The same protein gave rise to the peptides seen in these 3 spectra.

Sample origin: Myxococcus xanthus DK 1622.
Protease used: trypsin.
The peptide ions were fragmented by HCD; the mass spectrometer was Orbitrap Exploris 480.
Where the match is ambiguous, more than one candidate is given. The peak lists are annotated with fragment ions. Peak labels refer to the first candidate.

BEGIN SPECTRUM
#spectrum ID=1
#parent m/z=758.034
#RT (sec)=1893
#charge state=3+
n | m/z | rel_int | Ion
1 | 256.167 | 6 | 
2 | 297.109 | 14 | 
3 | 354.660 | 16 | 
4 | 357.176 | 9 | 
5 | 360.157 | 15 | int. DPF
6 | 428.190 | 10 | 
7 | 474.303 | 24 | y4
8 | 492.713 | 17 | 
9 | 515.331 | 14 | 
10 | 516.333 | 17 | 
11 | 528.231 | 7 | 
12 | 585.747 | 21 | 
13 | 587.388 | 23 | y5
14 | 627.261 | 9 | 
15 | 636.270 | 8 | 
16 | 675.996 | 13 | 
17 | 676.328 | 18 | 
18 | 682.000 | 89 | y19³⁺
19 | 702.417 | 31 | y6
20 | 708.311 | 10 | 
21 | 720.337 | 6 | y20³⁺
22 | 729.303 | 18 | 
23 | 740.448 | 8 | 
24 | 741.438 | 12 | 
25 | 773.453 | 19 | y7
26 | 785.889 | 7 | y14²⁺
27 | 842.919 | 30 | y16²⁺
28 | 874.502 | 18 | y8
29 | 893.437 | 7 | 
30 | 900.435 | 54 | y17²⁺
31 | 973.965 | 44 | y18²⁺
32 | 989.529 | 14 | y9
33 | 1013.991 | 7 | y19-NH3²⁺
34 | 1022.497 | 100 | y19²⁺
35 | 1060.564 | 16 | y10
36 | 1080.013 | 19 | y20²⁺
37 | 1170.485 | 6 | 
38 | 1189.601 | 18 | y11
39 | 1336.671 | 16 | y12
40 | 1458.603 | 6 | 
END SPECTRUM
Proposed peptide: IDPFDGGPHFEADTADISLVR
Probability: 99%

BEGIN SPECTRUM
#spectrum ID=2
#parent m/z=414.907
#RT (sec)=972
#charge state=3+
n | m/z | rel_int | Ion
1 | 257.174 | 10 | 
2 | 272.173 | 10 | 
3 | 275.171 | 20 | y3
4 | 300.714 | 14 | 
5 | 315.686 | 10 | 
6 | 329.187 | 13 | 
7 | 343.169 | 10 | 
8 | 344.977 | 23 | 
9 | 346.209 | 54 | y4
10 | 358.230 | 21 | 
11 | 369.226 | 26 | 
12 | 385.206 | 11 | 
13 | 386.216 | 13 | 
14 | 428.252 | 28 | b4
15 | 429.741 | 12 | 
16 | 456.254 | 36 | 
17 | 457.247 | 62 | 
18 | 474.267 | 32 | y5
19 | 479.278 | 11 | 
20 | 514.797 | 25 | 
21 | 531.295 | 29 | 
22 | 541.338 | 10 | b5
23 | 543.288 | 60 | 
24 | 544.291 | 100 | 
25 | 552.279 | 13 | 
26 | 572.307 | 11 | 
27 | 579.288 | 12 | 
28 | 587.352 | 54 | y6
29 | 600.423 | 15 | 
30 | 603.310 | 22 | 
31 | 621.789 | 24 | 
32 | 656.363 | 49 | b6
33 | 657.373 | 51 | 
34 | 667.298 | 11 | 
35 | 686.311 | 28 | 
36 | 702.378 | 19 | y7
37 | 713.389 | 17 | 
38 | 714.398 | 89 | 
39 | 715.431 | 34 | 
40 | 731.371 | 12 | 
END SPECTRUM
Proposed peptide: AKEVLDIQAGAK
Probability: 99%

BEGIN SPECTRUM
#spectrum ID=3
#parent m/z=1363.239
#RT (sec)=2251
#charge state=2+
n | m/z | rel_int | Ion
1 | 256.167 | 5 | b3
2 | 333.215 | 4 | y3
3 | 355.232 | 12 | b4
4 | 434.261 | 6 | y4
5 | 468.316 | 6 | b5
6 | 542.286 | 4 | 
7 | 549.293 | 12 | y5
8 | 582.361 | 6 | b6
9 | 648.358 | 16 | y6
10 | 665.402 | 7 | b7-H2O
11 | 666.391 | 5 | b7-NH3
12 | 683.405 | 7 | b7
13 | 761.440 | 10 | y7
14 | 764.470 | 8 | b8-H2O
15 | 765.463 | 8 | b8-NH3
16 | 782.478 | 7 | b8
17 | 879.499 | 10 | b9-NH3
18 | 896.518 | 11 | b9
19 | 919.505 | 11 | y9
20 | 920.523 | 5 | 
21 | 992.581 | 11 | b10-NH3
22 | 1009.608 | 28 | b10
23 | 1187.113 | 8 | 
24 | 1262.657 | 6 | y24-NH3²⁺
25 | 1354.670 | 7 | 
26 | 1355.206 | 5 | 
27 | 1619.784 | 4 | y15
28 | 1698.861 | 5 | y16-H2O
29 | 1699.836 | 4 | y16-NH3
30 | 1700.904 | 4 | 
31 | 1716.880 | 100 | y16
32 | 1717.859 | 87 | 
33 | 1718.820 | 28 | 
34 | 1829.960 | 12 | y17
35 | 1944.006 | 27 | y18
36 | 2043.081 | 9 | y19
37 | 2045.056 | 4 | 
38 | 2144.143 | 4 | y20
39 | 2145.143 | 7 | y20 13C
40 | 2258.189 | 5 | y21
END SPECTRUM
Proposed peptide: LAAVLNTVNLPNNEETLSAIVDTSVK
Probability: 99%

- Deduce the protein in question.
  Arginine N-succinyltransferase (MXAN_6454, Q1CYE6).

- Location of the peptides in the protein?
  LAAVLNTVNLPNNEETLSAIVDTSVK (18-43), IDPFDGGPHFEADTADISLVR (251-271), AKEVLDIQAGAK (323-334).

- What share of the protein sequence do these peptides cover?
  The sequence coverage is 59 of 341 residues, equal to 17%.